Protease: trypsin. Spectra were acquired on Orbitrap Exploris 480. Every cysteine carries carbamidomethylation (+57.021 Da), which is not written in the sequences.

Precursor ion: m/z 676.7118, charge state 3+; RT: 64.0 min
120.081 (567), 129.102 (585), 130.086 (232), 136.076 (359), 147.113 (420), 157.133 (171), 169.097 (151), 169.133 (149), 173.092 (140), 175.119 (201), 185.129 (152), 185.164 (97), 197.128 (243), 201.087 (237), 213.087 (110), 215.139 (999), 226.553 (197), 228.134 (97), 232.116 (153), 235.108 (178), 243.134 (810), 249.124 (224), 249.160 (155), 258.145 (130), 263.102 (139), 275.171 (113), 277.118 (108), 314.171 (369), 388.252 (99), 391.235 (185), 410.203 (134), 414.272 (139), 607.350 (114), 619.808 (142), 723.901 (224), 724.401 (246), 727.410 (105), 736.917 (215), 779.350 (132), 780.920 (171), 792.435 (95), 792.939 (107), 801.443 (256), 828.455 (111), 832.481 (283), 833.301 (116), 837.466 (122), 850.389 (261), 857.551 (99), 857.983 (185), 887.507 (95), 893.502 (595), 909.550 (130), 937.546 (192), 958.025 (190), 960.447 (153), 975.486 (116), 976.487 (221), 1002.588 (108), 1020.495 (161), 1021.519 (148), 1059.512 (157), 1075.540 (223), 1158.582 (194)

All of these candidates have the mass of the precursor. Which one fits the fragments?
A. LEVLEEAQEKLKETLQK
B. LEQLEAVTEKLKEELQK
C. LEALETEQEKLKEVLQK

C fits best. Matches (b and y ions) = 6 for A, 7 for B and 11 for C.

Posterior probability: 99%
Peak labels: a2 at 215.139, b2 at 243.134, y15 2+ at 893.502, y1-H2O at 129.102, y1 at 147.113, b3 at 314.171, y13 2+ at 801.443, y1-NH3 at 130.086, y12 2+ at 736.917, y16 2+ at 958.025, y14 2+ at 857.983, y2-NH3 at 258.145, y2 at 275.171, y13-H2O 2+ 13C at 792.939, y7 at 857.551, y3 at 388.252, y13-H2O 2+ at 792.435